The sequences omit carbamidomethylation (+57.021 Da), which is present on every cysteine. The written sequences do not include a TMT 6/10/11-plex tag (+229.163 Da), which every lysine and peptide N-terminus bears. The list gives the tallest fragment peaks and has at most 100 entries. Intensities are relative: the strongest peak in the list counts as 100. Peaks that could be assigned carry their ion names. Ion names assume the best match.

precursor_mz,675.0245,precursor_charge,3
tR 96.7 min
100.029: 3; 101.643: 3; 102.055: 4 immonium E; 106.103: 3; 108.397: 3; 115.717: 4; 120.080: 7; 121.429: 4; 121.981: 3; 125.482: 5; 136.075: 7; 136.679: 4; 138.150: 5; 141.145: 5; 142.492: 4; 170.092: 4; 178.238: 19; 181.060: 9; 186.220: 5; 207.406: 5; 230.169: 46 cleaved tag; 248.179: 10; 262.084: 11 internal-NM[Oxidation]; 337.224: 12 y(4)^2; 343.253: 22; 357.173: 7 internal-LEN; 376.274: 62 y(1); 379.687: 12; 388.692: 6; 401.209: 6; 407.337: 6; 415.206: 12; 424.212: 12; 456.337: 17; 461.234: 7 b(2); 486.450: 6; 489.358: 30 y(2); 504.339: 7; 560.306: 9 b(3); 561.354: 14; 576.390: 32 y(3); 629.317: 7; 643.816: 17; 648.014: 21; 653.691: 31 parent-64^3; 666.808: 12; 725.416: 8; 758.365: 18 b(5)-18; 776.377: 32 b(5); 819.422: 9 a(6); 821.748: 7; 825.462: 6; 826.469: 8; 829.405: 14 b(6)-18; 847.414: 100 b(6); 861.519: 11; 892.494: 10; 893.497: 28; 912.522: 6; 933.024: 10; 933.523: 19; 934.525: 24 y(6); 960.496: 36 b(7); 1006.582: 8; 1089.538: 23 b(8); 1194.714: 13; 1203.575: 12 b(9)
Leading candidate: ACVDTALENM[Oxidation]PSLK 0.99
PTMs: oxidation on M10
Formula: C80[13C]8H149N19[15N]2O28S2
Precursor mass error: -0.7 ppm
Share of listed intensity explained: 55%
Bonds covered: 11 of 13
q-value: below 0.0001
Source protein: Fatty acid synthase (FASN, A0ABI7YDG3)
Protein positions: 1381-1394
Protein's organism: Felis catus
Stretches of unproven order: A1-C2, D4-T5

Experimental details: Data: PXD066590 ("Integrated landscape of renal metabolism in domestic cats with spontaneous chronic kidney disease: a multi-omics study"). Species sampled: Felis catus. The sample: material: kidney cortex. The proteins had been digested by trypsin. Spectra from Orbitrap Fusion Lumos.